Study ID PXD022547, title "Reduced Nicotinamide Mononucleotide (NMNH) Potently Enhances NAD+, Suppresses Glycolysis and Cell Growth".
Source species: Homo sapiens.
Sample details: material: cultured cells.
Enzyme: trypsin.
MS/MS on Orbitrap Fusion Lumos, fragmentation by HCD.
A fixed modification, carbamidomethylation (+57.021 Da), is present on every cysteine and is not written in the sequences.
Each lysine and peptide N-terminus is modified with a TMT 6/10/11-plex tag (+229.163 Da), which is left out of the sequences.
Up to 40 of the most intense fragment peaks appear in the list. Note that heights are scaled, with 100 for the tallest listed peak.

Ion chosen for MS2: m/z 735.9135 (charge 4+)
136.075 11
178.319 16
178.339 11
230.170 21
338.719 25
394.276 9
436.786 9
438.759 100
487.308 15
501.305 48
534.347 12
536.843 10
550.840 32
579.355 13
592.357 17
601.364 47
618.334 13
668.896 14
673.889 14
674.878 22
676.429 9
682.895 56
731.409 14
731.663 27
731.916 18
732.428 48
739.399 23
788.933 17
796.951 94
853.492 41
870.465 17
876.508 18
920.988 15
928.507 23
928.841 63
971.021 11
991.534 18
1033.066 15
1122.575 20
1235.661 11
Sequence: EKVGEVTYVELLMDAEGKSR [confident, 99%]
PTMs: only the fixed ones | Precursor error: +0.1 ppm | Share of listed intensity explained: 81% | Organism: Homo sapiens | Neutral mass: 2939.625 Da
Peak assignments:
- 676.429: y4
- 338.719: y4^2+
- 876.508: y6 +AE
- 438.759: y6^2+
- 991.534: y7 +D
- 1122.575: y8 +M
- 1235.661: y9 +L
- 618.334: y9^2+
- 674.878: y10^2+ +L
- 739.399: y11^2+ +E
- 788.933: y12^2+ +V
- 870.465: y13^2+ +Y
- 920.988: y14^2+ +T
- 436.786: b4^2+
- 501.305: b5^2+ +E
- 550.840: b6^2+ +V
- 601.364: b7^2+ +T
- 682.895: b8^2+ +Y
- 732.428: b9^2+ +V
- 796.951: b10^2+ +E
- 853.492: b11^2+ +L
- 1033.066: b14^2+ +LMD
- 592.357: b7-H2O^2+
- 673.889: b8-H2O^2+
- 731.409: precursor-H2O^4+
- 731.663: precursor-NH3^4+
- 136.075: imm. Y
- 230.170: tag ion
- 731.916: precursor-NH3^4+ iso1